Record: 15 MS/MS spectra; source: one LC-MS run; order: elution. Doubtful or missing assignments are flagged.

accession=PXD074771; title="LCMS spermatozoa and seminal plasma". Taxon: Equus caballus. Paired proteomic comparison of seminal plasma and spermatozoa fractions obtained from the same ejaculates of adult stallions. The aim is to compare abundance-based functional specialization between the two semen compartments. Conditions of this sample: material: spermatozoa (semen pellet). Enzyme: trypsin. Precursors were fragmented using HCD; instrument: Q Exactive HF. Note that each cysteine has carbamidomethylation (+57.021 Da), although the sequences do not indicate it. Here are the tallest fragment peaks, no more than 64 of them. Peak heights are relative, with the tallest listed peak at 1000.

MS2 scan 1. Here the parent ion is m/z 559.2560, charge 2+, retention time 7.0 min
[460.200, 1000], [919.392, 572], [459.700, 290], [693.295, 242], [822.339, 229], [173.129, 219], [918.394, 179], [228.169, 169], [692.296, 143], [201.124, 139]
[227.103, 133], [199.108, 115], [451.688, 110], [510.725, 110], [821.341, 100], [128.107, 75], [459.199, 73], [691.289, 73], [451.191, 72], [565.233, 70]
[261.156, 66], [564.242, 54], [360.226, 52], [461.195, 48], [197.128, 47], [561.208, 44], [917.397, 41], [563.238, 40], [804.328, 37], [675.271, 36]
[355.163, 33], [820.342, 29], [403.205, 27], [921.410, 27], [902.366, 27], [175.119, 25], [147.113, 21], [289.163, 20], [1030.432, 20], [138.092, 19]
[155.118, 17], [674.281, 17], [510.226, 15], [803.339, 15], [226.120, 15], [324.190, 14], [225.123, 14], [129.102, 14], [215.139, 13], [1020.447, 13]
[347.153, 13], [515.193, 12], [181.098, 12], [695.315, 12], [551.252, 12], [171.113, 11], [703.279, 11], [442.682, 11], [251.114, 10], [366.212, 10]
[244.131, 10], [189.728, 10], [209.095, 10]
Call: VTPEQCNNR 0.90
Bond coverage: 7 of 8
Ion assignments:
* 175.119 = y(1)
* 289.163 = y(2)
* 403.205 = y(3)
* 563.238 = y(4)
* 691.289 = y(5)
* 820.342 = y(6)
* 917.397 = y(7)
* 459.199 = y(7)++
* 201.124 = b(2)
* 173.129 = a(2)

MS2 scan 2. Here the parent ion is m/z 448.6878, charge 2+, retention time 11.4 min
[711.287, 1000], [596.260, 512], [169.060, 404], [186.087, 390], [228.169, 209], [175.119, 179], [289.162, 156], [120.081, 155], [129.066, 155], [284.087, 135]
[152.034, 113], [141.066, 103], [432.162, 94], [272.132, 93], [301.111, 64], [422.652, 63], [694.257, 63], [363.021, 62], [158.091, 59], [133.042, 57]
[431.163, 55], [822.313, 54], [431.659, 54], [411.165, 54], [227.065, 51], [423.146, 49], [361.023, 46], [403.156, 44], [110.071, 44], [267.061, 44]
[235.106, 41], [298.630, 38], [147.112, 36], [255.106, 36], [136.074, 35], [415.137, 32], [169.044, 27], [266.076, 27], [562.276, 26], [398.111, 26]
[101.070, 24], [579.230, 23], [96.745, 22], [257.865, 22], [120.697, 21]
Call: GQDFCNR 0.95
Bond coverage: 4 of 6
Ion assignments:
* 175.119 = y(1)
* 289.162 = y(2)
* 596.260 = y(4)
* 298.630 = y(4)++
* 711.287 = y(5)
* 186.087 = b(2)
* 301.111 = b(3)
* 272.132 = y(2)-NH3
* 432.162 = y(3)-NH3
* 579.230 = y(4)-NH3
* 694.257 = y(5)-NH3
* 822.313 = y(6)-NH3
* 411.165 = y(6)-H2O++
* 169.060 = b(2)-NH3
* 284.087 = b(3)-NH3
* 158.091 = a(2)
* 101.070 = Imm-Q
* 120.081 = Imm-F
* 133.042 = Imm-C(cam)

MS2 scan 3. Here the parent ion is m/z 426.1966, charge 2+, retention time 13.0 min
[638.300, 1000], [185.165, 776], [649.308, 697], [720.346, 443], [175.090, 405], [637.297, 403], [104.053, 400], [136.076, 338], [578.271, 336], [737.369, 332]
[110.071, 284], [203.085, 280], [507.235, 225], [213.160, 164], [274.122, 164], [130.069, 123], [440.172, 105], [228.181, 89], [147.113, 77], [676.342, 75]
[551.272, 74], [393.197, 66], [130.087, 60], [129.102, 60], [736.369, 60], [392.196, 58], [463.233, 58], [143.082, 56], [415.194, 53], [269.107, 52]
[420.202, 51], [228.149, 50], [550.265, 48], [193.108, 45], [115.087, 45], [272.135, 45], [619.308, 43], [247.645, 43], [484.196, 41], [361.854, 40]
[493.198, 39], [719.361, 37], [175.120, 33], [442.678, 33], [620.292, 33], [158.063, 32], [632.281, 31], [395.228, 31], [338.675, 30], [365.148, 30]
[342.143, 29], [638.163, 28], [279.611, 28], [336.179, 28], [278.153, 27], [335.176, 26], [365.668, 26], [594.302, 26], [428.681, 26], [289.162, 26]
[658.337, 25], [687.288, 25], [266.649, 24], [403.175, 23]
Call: MAAASMNR 0.99
Bond coverage: 7 of 7
Ion assignments:
* 175.120 = y(1)
* 289.162 = y(2)
* 420.202 = y(3)
* 507.235 = y(4)
* 578.271 = y(5)
* 649.308 = y(6)
* 720.346 = y(7)
* 203.085 = b(2)
* 274.122 = b(3)
* 272.135 = y(2)-NH3
* 403.175 = y(3)-NH3
* 632.281 = y(6)-NH3
* 175.090 = a(2)
* 104.053 = Imm-M
Likely interfering peptide: IVSSAGGMK (2+), giving y(1) 147.113, b(2) 213.160, y(2) 278.153, y(3) 335.176, y(4) 392.196, y(5) 463.233, y(6) 550.265, y(7) 637.297, y(8) 736.369

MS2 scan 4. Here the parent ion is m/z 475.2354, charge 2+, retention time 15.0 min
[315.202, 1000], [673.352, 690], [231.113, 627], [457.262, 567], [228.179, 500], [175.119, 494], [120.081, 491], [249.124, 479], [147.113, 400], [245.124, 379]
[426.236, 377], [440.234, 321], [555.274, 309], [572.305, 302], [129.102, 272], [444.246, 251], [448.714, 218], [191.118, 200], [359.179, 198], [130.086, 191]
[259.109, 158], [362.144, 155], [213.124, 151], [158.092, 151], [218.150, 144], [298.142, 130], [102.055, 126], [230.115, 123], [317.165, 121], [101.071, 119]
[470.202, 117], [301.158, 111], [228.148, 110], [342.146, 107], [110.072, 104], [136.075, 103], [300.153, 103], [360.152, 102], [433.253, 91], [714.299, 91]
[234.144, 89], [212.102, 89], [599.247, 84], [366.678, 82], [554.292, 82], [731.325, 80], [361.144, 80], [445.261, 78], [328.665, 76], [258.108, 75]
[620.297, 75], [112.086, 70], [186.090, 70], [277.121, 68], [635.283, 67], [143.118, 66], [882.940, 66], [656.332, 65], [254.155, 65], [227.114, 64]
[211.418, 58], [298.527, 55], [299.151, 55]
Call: EFTQEPAK 0.99
Bond coverage: 6 of 7
Ion assignments:
* 147.113 = y(1)
* 218.150 = y(2)
* 315.202 = y(3)
* 444.246 = y(4)
* 572.305 = y(5)
* 673.352 = y(6)
* 277.121 = b(2)
* 129.102 = y(1)-H2O
* 130.086 = y(1)-NH3
* 426.236 = y(4)-H2O
* 554.292 = y(5)-H2O
* 555.274 = y(5)-NH3
* 656.332 = y(6)-NH3
* 328.665 = y(6)-NH3++
* 259.109 = b(2)-H2O
* 360.152 = b(3)-H2O
* 102.055 = a(1)
* 249.124 = a(2)
* 212.102 = internal TQ-H2O
* 230.115 = internal TQ
* 258.108 = internal QE
* 298.142 = internal EPA
* 101.071 = Imm-Q
* 120.081 = Imm-F

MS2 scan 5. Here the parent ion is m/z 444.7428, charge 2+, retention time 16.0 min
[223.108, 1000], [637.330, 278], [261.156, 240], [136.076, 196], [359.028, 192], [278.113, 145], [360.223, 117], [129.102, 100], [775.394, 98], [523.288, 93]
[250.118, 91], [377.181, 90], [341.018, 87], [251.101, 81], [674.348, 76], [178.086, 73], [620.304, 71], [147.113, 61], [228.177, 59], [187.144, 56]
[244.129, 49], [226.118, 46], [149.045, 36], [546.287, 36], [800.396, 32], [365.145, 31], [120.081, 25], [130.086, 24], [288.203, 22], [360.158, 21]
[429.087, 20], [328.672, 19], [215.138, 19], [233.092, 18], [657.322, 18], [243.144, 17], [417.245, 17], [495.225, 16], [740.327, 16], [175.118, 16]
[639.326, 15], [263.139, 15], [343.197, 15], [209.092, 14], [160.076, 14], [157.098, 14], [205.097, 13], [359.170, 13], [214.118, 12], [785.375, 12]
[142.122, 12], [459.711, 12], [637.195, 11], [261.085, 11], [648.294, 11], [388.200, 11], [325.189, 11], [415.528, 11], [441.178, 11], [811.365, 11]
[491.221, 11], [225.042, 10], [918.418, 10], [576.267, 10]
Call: ITQEEIR 0.90
Bond coverage: 6 of 6
Ion assignments:
* 175.118 = y(1)
* 288.203 = y(2)
* 417.245 = y(3)
* 546.287 = y(4)
* 674.348 = y(5)
* 775.394 = y(6)
* 388.200 = y(6)++
* 215.138 = b(2)
* 343.197 = b(3)
* 657.322 = y(5)-NH3
* 328.672 = y(5)-H2O++
* 325.189 = b(3)-H2O
* 187.144 = a(2)
Likely interfering peptide: SYNYVNK (2+), giving y(1) 147.113, b(2) 251.101, y(2) 261.156, y(3) 360.223, b(3) 365.145, y(4) 523.288, y(5) 637.330, y(6) 800.396

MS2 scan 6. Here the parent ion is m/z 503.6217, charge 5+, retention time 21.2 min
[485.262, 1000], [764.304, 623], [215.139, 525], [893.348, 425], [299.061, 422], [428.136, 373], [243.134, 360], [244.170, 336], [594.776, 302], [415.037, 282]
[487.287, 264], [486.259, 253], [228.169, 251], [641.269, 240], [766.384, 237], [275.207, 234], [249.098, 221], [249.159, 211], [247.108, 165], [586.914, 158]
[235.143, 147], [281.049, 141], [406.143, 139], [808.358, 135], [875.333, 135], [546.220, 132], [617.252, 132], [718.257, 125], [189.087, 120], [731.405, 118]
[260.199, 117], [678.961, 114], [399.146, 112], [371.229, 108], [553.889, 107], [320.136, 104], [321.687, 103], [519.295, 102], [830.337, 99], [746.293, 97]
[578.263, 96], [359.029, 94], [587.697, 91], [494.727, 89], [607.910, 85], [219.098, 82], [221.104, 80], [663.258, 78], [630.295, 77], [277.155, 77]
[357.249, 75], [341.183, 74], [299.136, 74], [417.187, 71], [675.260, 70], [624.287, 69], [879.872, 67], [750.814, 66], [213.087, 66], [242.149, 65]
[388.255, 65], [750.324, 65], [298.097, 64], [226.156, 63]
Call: STQYLYVCHYCHEGNDPDKK 0.90
Bond coverage: 8 of 19
Ion assignments:
* 275.207 = y(2)
* 487.287 = y(4)
* 750.324 = y(12)++
* 830.337 = y(13)++
* 553.889 = y(13)+++
* 879.872 = y(14)++
* 586.914 = y(14)+++
* 641.269 = y(15)+++
* 678.961 = y(16)+++
* 189.087 = b(2)
* 235.143 = y(4)-H2O++
* 299.136 = b(3)-H2O

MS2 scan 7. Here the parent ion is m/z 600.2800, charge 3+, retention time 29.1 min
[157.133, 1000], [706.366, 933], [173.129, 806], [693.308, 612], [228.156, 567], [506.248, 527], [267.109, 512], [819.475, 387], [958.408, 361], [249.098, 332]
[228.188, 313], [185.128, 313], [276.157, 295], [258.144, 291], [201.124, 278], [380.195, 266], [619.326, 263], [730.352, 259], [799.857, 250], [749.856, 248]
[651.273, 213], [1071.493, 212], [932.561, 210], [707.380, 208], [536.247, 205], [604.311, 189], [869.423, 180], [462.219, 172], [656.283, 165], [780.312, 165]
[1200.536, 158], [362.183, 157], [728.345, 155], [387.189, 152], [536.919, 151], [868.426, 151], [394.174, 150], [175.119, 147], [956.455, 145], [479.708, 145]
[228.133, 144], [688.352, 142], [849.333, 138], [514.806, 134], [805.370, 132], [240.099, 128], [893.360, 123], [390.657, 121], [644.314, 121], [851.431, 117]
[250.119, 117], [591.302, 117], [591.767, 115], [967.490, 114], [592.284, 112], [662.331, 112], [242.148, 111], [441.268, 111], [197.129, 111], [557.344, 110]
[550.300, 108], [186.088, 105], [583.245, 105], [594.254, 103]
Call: SLNYCGHVYTPISCK 0.90
Bond coverage: 5 of 14
Ion assignments:
* 394.174 = y(3)
* 604.311 = y(5)
* 868.426 = y(7)
* 967.490 = y(8)
* 799.857 = y(13)++
* 201.124 = b(2)
* 173.129 = a(2)
Likely interfering peptide: SSQLGQEIDDHDAVMR (3+), giving y(1) 175.119, y(6) 728.345, y(8) 958.408, y(9) 1071.493, y(10) 1200.536

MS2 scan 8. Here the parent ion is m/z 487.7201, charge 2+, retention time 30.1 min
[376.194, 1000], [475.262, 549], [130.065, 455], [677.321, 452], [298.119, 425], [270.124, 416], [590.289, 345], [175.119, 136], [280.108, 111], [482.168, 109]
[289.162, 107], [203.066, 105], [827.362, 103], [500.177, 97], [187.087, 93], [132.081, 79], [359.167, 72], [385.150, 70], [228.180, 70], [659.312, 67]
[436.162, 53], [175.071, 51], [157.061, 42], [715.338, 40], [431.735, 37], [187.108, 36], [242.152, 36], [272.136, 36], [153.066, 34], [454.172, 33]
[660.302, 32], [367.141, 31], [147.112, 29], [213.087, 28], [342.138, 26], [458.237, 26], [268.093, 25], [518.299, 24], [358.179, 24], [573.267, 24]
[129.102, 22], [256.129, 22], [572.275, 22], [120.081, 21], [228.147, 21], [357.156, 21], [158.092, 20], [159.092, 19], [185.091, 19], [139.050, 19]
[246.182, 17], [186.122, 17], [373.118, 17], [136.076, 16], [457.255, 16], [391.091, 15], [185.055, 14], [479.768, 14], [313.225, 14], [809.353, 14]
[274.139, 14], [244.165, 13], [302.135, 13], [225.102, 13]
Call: (-17.03)-QWSDVSNR 0.99
Bond coverage: 6 of 7
Ion assignments:
* 175.119 = y(1)
* 289.162 = y(2)
* 376.194 = y(3)
* 475.262 = y(4)
* 590.289 = y(5)
* 677.321 = y(6)
* 298.119 = b(2)
* 385.150 = b(3)
* 500.177 = b(4)
* 158.092 = y(1)-NH3
* 272.136 = y(2)-NH3
* 358.179 = y(3)-H2O
* 359.167 = y(3)-NH3
* 457.255 = y(4)-H2O
* 458.237 = y(4)-NH3
* 572.275 = y(5)-H2O
* 573.267 = y(5)-NH3
* 659.312 = y(6)-H2O
* 280.108 = b(2)-H2O
* 367.141 = b(3)-H2O
* 482.168 = b(4)-H2O
* 270.124 = a(2)
* 357.156 = a(3)
* 175.071 = internal SD-CO
* 185.055 = internal SD-H2O
* 187.108 = internal VS
* 203.066 = internal SD
* 302.135 = internal SDV
* 159.092 = Imm-W

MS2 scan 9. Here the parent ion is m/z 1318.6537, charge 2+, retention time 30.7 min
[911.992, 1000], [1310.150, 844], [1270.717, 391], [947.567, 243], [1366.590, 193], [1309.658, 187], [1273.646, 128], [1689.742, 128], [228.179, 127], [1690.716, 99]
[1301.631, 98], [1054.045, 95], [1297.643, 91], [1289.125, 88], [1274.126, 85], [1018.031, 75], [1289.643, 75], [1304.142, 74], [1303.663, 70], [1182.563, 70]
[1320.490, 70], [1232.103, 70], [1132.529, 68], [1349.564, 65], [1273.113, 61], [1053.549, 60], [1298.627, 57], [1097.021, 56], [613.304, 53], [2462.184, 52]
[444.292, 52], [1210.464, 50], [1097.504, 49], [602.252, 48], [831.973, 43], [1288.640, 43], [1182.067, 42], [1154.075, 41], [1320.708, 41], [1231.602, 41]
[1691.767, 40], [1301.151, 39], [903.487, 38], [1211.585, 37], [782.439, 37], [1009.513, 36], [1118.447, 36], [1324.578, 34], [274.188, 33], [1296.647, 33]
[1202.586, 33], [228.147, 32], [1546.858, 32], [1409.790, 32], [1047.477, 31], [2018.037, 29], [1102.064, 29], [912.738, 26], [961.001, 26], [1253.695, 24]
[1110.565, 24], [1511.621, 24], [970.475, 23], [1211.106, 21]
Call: SQNSNAPDCVHRPPEGYLAVAVVR 0.99
Bond coverage: 15 of 23
Ion assignments:
* 274.188 = y(2)
* 444.292 = y(4)
* 947.567 = y(9)
* 1270.717 = y(12)
* 782.439 = y(14)++
* 831.973 = y(15)++
* 911.992 = y(16)++
* 1018.031 = y(18)++
* 1053.549 = y(19)++
* 1110.565 = y(20)++
* 1154.075 = y(21)++
* 1211.106 = y(22)++
* 602.252 = b(6)
* 1366.590 = b(12)
* 1689.742 = b(15)
* 1047.477 = b(19)++
* 1097.021 = b(20)++
* 1132.529 = b(21)++
* 1182.067 = b(22)++
* 2462.184 = b(23)
* 1231.602 = b(23)++
* 1253.695 = y(12)-NH3
* 1409.790 = y(13)-NH3
* 1546.858 = y(14)-NH3
* 903.487 = y(16)-NH3++
* 961.001 = y(17)-NH3++
* 2018.037 = y(18)-NH3
* 1009.513 = y(18)-NH3++
* 1102.064 = y(20)-NH3++
* 1202.586 = y(22)-NH3++
* 1349.564 = b(12)-NH3
* 1309.658 = parent-H2O++
* 1310.150 = parent-NH3++
* 1054.045 = y(19)++ M+1
* 1182.563 = b(22)++ M+1
* 1232.103 = b(23)++ M+1

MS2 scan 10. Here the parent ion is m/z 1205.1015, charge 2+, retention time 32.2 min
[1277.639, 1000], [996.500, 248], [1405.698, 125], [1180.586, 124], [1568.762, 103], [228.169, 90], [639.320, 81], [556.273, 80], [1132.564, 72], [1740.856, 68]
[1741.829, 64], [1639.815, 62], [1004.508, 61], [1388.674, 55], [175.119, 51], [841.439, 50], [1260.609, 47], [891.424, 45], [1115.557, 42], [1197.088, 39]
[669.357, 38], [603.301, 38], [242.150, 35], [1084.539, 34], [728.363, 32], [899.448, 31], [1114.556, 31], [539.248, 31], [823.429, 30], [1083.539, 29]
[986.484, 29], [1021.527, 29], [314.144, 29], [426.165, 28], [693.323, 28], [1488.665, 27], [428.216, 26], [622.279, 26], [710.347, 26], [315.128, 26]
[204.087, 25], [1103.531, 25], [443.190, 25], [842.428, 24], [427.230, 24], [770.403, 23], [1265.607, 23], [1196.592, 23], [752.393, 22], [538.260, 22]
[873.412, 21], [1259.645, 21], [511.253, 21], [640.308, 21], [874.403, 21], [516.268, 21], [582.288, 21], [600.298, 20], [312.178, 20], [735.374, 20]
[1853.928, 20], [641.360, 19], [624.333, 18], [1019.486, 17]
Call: IQGQELTAYQPPSPPAQSGFHR 0.99
Bond coverage: 16 of 21
Ion assignments:
* 175.119 = y(1)
* 312.178 = y(2)
* 516.268 = y(4)
* 603.301 = y(5)
* 899.448 = y(8)
* 996.500 = y(9)
* 1083.539 = y(10)
* 1180.586 = y(11)
* 1277.639 = y(12)
* 639.320 = y(12)++
* 1405.698 = y(13)
* 1568.762 = y(14)
* 1740.856 = y(16)
* 1853.928 = y(17)
* 1084.539 = y(20)++
* 242.150 = b(2)
* 427.230 = b(4)
* 556.273 = b(5)
* 669.357 = b(6)
* 770.403 = b(7)
* 841.439 = b(8)
* 1004.508 = b(9)
* 1132.564 = b(10)
* 582.288 = y(11)-NH3++
* 1260.609 = y(12)-NH3
* 1388.674 = y(13)-NH3
* 538.260 = b(5)-H2O
* 539.248 = b(5)-NH3
* 752.393 = b(7)-H2O
* 823.429 = b(8)-H2O
* 1114.556 = b(10)-H2O
* 641.360 = a(6)
* 1196.592 = parent-NH3++
* 314.144 = internal QGQ
* 315.128 = internal GQE
* 428.216 = internal GQEL
* 443.190 = internal QGQE
* 1115.557 = b(10)-H2O M+1
* 1197.088 = parent-NH3++ M+1

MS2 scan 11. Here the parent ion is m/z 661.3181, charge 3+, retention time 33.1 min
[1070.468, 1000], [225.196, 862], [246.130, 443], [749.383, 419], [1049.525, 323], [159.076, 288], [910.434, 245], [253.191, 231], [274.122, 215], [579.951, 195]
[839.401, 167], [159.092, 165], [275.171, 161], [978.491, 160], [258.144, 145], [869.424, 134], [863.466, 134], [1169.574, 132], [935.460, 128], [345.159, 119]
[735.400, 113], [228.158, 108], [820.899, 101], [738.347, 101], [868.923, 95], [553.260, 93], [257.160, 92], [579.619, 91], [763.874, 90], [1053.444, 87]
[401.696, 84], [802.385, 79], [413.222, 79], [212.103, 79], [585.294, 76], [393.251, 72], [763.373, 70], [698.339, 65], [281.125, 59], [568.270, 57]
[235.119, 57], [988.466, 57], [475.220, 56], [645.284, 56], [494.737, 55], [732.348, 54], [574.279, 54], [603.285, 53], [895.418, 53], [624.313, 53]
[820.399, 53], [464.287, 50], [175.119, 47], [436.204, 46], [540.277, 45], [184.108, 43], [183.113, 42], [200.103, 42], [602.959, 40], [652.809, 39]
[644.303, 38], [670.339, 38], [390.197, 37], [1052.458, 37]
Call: TGSPNGEGLPHWPVYDQK 0.99
Bond coverage: 12 of 17
Ion assignments:
* 275.171 = y(2)
* 390.197 = y(3)
* 553.260 = y(4)
* 749.383 = y(6)
* 935.460 = y(7)
* 1169.574 = y(9)
* 585.294 = y(9)++
* 670.339 = y(11)++
* 763.373 = y(13)++
* 820.399 = y(14)++
* 868.923 = y(15)++
* 579.619 = y(15)+++
* 159.076 = b(2)
* 910.434 = b(10)
* 257.160 = y(2)-H2O
* 258.144 = y(2)-NH3
* 475.220 = internal PVYD
* 568.270 = internal PNGEGL
* 159.092 = Imm-W
* 763.874 = y(13)++ M+1
* 820.899 = y(14)++ M+1
* 869.424 = y(15)++ M+1

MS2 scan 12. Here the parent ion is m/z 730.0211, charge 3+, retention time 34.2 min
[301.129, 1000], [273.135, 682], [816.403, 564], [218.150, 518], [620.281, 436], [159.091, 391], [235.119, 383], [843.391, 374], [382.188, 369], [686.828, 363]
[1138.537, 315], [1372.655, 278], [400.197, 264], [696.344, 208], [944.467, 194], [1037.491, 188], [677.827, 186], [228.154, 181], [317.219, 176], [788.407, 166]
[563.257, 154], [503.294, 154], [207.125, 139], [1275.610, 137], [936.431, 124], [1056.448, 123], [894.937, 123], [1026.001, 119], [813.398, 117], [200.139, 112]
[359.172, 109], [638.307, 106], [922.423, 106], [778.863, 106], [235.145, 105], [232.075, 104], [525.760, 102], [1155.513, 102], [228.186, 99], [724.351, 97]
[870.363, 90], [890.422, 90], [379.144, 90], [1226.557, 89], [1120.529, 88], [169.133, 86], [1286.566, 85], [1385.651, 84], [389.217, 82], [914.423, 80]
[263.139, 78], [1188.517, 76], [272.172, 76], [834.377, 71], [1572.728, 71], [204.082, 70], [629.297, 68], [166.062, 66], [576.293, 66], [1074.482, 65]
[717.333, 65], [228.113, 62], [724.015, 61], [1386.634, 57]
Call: HYVYGPVPHTFEEEWVAK 0.99
Bond coverage: 15 of 17
Ion assignments:
* 218.150 = y(2)
* 317.219 = y(3)
* 503.294 = y(4)
* 890.422 = y(7)
* 1037.491 = y(8)
* 1138.537 = y(9)
* 1275.610 = y(10)
* 638.307 = y(10)++
* 1372.655 = y(11)
* 686.828 = y(11)++
* 813.398 = y(14)++
* 894.937 = y(15)++
* 944.467 = y(16)++
* 1026.001 = y(17)++
* 301.129 = b(2)
* 400.197 = b(3)
* 563.257 = b(4)
* 620.281 = b(5)
* 717.333 = b(6)
* 359.172 = b(6)++
* 816.403 = b(7)
* 525.760 = b(9)++
* 576.293 = b(10)++
* 778.863 = b(13)++
* 843.391 = b(14)++
* 936.431 = b(15)++
* 200.139 = y(2)-H2O
* 1120.529 = y(9)-H2O
* 629.297 = y(10)-H2O++
* 677.827 = y(11)-H2O++
* 382.188 = b(3)-H2O
* 834.377 = b(14)-H2O++
* 273.135 = a(2)
* 788.407 = a(7)
* 724.015 = parent-H2O+++
* 724.351 = parent-NH3+++
* 207.125 = internal PH-CO
* 235.119 = internal PH
* 235.145 = internal YV-CO
* 263.139 = internal YV
* 159.091 = Imm-W

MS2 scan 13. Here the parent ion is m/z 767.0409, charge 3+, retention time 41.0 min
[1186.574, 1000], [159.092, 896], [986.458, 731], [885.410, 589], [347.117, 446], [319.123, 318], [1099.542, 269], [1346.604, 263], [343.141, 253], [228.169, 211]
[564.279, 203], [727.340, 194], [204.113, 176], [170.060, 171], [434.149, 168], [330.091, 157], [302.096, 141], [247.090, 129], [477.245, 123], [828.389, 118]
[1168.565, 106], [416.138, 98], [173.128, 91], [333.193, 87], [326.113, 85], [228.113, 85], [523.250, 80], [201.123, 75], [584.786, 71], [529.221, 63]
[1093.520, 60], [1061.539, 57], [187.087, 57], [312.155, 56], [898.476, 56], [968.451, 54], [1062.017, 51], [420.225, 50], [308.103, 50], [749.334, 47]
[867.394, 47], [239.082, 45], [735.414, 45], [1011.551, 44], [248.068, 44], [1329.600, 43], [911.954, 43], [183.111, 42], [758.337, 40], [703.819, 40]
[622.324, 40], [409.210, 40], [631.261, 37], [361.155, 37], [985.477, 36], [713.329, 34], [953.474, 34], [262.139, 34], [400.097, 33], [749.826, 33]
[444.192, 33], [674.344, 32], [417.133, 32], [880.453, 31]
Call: ISEFGNNEHM(+15.99)ILYLVNFDK 0.90
Bond coverage: 11 of 18
Ion assignments:
* 262.139 = y(2)
* 409.210 = y(3)
* 523.250 = y(4)
* 622.324 = y(5)
* 735.414 = y(6)
* 898.476 = y(7)
* 1011.551 = y(8)
* 911.954 = y(15)++
* 985.477 = y(16)++
* 1093.520 = y(18)++
* 201.123 = b(2)
* 880.453 = y(7)-H2O
* 183.111 = b(2)-H2O
* 312.155 = b(3)-H2O
* 631.261 = b(6)-NH3
* 173.128 = a(2)
Likely interfering peptide: WCSLTGTYSGSWK (2+), giving y(2) 333.193, b(2) 347.117, y(3) 420.225, b(3) 434.149, y(4) 477.245, y(5) 564.279, y(6) 727.340, y(7) 828.389, y(8) 885.410, y(9) 986.458, y(10) 1099.542, y(11) 1186.574, y(12) 1346.604

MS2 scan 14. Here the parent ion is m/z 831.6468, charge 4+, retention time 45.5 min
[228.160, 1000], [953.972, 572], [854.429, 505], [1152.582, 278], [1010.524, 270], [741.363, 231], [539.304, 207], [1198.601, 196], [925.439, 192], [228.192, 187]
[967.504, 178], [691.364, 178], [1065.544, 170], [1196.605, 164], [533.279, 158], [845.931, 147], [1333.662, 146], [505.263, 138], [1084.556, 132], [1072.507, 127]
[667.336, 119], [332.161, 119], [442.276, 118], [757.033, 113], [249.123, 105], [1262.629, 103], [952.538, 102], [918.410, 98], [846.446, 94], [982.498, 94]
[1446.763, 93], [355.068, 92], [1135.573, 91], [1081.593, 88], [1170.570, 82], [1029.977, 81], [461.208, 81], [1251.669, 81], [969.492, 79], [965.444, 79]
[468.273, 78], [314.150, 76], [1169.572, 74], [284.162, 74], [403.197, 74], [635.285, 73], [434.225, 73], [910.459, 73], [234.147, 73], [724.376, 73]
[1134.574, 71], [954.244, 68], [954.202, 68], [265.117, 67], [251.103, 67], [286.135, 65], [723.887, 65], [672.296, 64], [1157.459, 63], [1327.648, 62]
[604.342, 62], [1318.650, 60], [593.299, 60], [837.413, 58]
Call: FTTASYEEGGNFISEMIIHDVQLSDAGHVR 0.99
Bond coverage: 16 of 29
Ion assignments:
* 468.273 = y(4)
* 539.304 = y(5)
* 741.363 = y(7)
* 982.498 = y(9)
* 1081.593 = y(10)
* 1196.605 = y(11)
* 1333.662 = y(12)
* 667.336 = y(12)++
* 1446.763 = y(13)
* 723.887 = y(13)++
* 845.931 = y(15)++
* 910.459 = y(16)++
* 953.972 = y(17)++
* 1010.524 = y(18)++
* 1169.572 = y(21)++
* 1262.629 = y(23)++
* 249.123 = b(2)
* 1157.459 = b(11)
* 837.413 = y(8)-NH3
* 1318.650 = y(24)-NH3++
* 332.161 = b(3)-H2O
* 403.197 = b(4)-H2O
* 461.208 = internal ISEM

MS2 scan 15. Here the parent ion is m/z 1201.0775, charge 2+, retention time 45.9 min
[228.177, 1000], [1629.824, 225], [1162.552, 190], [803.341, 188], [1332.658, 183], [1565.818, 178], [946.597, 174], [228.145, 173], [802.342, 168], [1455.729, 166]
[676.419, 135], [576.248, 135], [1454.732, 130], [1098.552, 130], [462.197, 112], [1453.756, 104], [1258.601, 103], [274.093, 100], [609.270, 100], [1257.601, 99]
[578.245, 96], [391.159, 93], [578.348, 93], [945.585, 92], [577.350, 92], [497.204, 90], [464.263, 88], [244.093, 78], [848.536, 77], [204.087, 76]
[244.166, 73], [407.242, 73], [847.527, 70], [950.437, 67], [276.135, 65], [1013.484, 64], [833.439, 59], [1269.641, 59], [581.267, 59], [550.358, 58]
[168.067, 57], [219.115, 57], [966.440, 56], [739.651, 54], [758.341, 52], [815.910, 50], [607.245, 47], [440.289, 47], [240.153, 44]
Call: AFQDFYPTVGLPDDM(+15.99)MVTLPK 0.45; or AFQDFYPTVGLPDDMM(+15.99)VTLPK 0.40
Ion assignments (first sequence):
* 244.166 = y(2)
* 1162.552 = y(10)
* 1332.658 = y(12)
* 1629.824 = y(15)
* 219.115 = b(2)
* 462.197 = b(4)
* 609.270 = b(5)
* 440.289 = y(4)-H2O
* 1098.552 = y(10)-CH4SO
* 1258.601 = y(11)-NH3
* 391.159 = internal FQD